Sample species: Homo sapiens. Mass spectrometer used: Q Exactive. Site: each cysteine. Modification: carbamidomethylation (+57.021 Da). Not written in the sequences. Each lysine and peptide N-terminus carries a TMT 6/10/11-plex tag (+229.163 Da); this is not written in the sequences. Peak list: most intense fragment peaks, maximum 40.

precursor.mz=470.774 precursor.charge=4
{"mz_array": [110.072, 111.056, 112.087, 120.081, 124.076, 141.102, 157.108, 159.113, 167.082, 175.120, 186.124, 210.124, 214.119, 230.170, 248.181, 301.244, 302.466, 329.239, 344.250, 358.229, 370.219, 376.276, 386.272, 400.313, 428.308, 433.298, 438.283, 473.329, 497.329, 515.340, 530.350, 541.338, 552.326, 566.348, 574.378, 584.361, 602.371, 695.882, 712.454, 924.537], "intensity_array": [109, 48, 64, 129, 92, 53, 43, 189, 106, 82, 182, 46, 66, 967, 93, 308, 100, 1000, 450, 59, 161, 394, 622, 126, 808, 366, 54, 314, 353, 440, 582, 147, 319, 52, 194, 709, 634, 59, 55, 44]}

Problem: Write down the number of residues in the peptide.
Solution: 13 residues in total.

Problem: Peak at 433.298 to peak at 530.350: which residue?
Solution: The interval measures 97.052 and matches proline (P), residue mass 97.053.

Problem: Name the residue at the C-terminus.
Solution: K (lysine).

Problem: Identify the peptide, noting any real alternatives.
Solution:
- VVSSVNVRLS[Phospho]PGK	confident

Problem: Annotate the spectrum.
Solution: 376.276 = y1, 433.298 = y2, 530.350 = y3, 329.239 = b1, 428.308 = b2, 515.340 = b3, 602.371 = b4, 712.454 = y5-H3PO4, 541.338 = y8-H3PO4²⁺, 497.329 = b3-H2O, 584.361 = b4-H2O, 301.244 = a1, 400.313 = a2, 574.378 = a4, 186.124 = internal VN-CO, 214.119 = internal VN, 370.219 = internal NVR, 112.087 = immonium R-NH3, 230.170 = intact tag

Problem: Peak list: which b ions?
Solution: b1, b2, b3 and b4.

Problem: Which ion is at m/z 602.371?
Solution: You are looking at b4 at m/z 602.371, which corresponds to the first 4 residues (VVSS), charge 1+.

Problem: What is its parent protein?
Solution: Protein ITPRID2 (ITPRID2, P28290), residues 750 to 762.